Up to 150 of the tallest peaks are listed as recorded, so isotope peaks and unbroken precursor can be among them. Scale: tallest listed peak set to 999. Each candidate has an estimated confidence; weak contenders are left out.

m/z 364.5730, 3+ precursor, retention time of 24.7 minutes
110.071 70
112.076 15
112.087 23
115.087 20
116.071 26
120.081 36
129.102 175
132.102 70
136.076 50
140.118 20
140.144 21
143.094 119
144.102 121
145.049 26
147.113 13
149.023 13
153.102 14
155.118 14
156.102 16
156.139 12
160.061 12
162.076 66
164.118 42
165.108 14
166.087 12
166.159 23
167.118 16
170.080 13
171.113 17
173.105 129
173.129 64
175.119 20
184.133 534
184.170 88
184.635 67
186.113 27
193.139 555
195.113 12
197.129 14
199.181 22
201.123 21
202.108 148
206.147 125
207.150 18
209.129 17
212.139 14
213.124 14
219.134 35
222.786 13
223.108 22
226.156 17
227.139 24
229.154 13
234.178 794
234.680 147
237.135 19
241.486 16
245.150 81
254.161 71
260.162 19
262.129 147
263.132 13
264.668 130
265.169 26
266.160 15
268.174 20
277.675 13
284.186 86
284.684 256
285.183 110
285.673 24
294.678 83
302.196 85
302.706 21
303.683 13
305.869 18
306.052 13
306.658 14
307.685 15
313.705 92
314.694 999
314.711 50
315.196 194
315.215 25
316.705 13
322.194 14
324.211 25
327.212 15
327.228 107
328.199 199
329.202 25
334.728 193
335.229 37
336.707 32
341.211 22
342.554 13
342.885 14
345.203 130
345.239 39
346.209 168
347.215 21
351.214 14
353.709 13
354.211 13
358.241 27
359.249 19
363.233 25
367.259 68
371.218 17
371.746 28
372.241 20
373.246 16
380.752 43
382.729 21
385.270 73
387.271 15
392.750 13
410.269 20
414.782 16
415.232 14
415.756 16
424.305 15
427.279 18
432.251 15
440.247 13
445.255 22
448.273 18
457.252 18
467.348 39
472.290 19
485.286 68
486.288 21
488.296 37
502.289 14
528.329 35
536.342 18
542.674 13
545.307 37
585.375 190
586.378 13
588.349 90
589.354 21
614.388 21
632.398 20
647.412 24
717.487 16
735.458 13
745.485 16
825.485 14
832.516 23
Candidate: KPRHKIISI (confidence 90%)
Modifications: none
Molecular formula: C50H90N16O11
Monoisotopic mass: 1090.6975 Da
Precursor error: -0.3 ppm
Backbone bonds with an ion: 6 of 8
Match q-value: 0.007
Protein: Serine/threonine-protein kinase PAK 2 (PAK2, Q13177)
Residues: 48-56
Residues whose order the peaks leave open: K1-P2, R3-H4
Assignments: y1 = 132.102 | y2 = 219.134 | b2 = 226.156 | b4++ = 260.162 | b5 = 647.412 | b5++ = 324.211 | b6++ = 380.752 | y2-H2O = 201.123 | b2-NH3 = 209.129 | b4-NH3 = 502.289 | b6-H2O++ = 371.746 | b6-NH3++ = 372.241 | Imm-H = 110.071 | Imm-R-NH3 = 112.087

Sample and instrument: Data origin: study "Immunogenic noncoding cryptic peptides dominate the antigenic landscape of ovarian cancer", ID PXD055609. Organism(s): Homo sapiens. Sample details: clinical group: metastatic ovarian cancer; extract: HLA class I immunopeptidome. The spectra come from peptides that were not subjected to protease digestion. For these measurements the instrument was Orbitrap Eclipse and fragmentation was done by HCD.